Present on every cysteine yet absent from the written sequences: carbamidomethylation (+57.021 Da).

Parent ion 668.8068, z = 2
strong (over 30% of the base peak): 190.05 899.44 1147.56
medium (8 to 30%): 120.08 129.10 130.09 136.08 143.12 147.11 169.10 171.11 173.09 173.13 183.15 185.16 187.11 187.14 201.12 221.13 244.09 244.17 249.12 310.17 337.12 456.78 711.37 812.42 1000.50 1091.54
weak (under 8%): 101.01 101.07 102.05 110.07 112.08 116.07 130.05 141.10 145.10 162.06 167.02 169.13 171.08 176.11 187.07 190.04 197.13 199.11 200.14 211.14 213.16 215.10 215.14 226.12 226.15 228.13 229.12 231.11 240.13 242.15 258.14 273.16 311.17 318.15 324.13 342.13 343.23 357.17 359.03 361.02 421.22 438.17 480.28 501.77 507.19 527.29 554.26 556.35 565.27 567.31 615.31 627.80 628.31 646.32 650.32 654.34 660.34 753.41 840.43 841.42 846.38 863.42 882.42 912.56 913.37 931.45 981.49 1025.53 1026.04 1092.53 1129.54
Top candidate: (ac)-M(ox)FTSTGSSGLYK
Estimated probability: 0.99
Formula: C58H89N13O21S; Calculated monoisotopic mass: 1335.6017 Da; Matched intensity: 57%; Source protein: Ubiquitin-associated domain-containing protein 2 (UBAC2, Q8NBM4); Residues: 1-12; Organism: Homo sapiens; Precursor neutral mass: 1335.599 Da; Residues the ladder does not order: G9-L10
Annotation:
120.08 → Imm-F
129.10 → y1-H2O
130.09 → y1-NH3
136.08 → Imm-Y
143.12 → int GL-CO
147.11 → y1
162.06 → a1
171.11 → int GL
190.05 → b1
221.13 → int FT-CO
231.11 → int FT-H2O
240.13 → int SGL-H2O
249.12 → int FT
258.14 → int SGL
310.17 → y2
337.12 → b2
438.17 → b3
480.28 → y4
507.19 → b4-H2O
565.27 → y11-H2O²⁺
567.31 → y5
654.34 → y6
711.37 → y7
812.42 → y8
882.42 → y9-NH3
899.44 → y9
1000.50 → y10
1129.54 → y11-H2O
1147.56 → y11

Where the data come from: Biological source: Homo sapiens. Conditions of this sample: material: colorectal tissue, microdissected cells (FFPE); clinical group: adenoma. Enzyme: trypsin. Method used for fragmentation: HCD.